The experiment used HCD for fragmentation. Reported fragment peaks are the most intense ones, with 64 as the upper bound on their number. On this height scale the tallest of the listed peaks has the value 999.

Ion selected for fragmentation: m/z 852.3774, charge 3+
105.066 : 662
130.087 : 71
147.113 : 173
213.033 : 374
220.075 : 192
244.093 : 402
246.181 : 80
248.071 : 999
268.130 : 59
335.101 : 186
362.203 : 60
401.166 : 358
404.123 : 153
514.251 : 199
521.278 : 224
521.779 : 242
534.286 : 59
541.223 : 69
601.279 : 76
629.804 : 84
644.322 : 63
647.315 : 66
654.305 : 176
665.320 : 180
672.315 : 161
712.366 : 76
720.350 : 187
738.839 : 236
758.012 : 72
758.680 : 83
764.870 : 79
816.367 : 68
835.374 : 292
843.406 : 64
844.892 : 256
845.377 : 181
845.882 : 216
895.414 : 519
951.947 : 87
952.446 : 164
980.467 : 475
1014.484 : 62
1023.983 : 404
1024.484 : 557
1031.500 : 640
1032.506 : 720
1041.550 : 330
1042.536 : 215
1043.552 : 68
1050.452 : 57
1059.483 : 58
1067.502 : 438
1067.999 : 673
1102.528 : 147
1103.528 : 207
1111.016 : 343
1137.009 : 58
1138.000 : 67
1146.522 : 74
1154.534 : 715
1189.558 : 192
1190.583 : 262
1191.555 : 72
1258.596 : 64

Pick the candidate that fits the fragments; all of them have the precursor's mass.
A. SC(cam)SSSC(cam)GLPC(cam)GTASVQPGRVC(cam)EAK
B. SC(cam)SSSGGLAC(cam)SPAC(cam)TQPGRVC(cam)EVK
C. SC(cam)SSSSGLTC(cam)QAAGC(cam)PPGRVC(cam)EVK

The answer is C. The number of matched b and y ions is 7 for A, 9 for B and 19 for C.

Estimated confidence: 0.99
Fragment assignments: {"b2+": 248.071, "y22++": 1154.534, "y20++ isotope": 1067.999, "y19++ isotope": 1024.484, "y16++": 895.414, "y18++": 980.467, "y20++": 1067.502, "y19++": 1023.983, "y21++": 1111.016, "y9+": 1041.550, "y15++": 844.892, "y9++ isotope": 521.779, "y9++": 521.278, "a2+": 220.075, "b3+": 335.101, "y12++": 665.320, "y1+": 147.113, "y17++ isotope": 952.446, "b4-H2O+": 404.123, "y17++": 951.947, "y11++": 629.804, "y2+": 246.181, "y14++": 764.870, "y1-NH3+": 130.087, "y11+": 1258.596, "y4++": 268.130}